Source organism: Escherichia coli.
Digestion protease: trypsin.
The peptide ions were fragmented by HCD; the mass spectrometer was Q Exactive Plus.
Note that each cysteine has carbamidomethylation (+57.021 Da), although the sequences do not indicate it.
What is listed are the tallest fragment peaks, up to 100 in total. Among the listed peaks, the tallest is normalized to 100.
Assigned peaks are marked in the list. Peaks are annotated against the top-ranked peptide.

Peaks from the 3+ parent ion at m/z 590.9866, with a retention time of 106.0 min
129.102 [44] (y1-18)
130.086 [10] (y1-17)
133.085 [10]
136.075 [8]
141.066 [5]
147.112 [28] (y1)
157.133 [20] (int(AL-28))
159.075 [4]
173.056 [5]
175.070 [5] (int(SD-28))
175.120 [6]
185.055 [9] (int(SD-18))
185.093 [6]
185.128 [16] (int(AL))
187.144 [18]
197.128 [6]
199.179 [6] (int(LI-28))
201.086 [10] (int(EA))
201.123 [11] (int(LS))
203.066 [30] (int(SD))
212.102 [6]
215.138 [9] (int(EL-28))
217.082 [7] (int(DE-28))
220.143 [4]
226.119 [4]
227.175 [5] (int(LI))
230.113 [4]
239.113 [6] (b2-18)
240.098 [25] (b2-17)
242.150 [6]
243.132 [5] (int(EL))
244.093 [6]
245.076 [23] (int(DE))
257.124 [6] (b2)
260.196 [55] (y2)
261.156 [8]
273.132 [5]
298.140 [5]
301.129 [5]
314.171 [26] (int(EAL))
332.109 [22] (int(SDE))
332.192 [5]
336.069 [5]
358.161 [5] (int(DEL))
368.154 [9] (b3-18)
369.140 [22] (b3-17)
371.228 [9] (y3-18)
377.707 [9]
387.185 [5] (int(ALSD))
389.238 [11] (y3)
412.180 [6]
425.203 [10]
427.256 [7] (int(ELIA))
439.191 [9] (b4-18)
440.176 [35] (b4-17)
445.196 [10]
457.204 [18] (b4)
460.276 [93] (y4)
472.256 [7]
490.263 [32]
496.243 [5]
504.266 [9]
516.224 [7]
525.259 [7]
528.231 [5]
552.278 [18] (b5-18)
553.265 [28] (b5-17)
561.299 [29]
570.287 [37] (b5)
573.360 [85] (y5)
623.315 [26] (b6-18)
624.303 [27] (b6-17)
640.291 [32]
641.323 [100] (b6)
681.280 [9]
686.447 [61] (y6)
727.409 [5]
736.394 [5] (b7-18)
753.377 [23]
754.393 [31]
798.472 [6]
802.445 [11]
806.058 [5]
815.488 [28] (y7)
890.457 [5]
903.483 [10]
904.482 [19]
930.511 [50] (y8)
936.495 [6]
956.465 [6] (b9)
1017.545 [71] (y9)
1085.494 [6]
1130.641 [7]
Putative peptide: QQEALALSDELIAELK
Chance of being right: 99%
Runners-up: n/a
Precursor mass error: -1.8 ppm | Backbone bonds with an ion: 13 of 15 | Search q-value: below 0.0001 | Source protein: FMN-dependent NADH:quinone oxidoreductase (azoR, Q8X9S9) | Protein positions: 70-85 | Order not fixed by the main ion series: E3-A4